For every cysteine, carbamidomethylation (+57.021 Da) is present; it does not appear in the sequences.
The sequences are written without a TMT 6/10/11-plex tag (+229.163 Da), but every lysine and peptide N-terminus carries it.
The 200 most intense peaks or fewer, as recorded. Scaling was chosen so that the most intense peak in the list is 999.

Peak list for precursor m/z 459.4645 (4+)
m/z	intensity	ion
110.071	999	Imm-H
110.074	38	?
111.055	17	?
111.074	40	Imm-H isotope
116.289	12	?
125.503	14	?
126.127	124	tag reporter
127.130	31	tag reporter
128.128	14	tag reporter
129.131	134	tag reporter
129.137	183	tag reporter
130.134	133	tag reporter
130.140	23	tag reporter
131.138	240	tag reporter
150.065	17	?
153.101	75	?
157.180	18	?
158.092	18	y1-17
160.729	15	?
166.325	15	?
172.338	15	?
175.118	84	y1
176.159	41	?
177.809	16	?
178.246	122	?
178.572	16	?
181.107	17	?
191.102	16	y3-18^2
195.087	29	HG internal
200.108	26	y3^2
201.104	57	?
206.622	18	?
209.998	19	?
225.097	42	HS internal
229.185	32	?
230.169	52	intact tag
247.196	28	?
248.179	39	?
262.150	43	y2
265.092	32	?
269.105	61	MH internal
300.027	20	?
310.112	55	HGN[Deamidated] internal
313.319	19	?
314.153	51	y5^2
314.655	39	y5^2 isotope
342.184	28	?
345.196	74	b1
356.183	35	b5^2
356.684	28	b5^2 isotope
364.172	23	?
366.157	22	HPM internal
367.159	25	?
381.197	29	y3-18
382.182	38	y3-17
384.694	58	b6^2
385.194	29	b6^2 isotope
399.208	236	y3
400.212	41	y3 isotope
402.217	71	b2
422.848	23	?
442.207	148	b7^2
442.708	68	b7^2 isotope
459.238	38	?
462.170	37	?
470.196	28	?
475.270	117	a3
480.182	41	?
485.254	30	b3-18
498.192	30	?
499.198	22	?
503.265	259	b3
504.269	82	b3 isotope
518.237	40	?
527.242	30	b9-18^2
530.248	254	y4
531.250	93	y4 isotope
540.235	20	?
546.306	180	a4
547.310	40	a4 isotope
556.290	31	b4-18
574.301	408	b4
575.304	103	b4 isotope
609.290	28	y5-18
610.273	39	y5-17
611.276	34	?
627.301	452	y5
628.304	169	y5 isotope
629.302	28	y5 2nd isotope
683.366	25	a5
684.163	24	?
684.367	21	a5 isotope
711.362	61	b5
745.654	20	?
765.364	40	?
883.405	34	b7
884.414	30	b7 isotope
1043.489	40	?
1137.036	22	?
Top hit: N[Deamidated]GTAHGN[Deamidated]STHPMHSR
Match probability: 0.99
Modifications: deamidation on N1 and deamidation on N7
Chemical formula: C71[13C]4H116N25[15N]O26S
Matched intensity: 82%
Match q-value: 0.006
Neutral mass: 1833.829 Da
Residues whose order the peaks leave open: S8-H10

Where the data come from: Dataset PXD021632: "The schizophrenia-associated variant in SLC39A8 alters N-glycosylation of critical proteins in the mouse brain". Digested with trypsin. Setup: Orbitrap Fusion Lumos, HCD.